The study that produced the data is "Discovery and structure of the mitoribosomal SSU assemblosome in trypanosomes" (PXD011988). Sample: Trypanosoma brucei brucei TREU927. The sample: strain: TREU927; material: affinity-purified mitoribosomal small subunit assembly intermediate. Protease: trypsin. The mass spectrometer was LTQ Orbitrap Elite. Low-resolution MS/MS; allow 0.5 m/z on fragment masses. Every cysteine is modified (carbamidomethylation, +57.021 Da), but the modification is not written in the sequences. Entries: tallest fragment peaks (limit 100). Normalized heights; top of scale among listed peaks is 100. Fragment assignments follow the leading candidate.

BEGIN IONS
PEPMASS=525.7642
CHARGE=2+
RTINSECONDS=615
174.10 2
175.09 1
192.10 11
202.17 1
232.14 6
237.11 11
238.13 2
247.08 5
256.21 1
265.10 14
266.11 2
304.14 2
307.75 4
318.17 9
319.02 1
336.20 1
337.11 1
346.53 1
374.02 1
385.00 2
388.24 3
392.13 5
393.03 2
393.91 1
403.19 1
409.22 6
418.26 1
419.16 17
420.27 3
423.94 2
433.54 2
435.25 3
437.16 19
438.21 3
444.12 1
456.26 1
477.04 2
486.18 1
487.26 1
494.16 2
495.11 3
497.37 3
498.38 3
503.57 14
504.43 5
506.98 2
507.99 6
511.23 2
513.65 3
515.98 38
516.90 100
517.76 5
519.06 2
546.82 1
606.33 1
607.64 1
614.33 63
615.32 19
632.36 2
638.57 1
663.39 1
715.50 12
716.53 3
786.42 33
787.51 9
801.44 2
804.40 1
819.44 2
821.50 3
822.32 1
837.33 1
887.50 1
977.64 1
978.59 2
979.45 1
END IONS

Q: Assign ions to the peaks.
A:
prec-H2O^2+: 516.90
y6: 614.33
y8: 786.42
b4: 437.16
y6 isotope: 615.32
b4-H2O: 419.16
b2: 265.10
y7: 715.50
a2: 237.11
y8 isotope: 787.51
b3-H2O: 318.17
y2: 232.14
a4: 409.22
b2-H2O: 247.08
y6^2+: 307.75
y7 isotope: 716.53
b4 isotope: 438.21
b4-H2O isotope: 420.27
y4: 388.24
y9-H2O^2+: 435.25
b8-H2O: 801.44

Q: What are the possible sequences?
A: YTATPEGVGR (99%)

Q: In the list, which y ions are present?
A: y2, y4, y6, y7 and y8.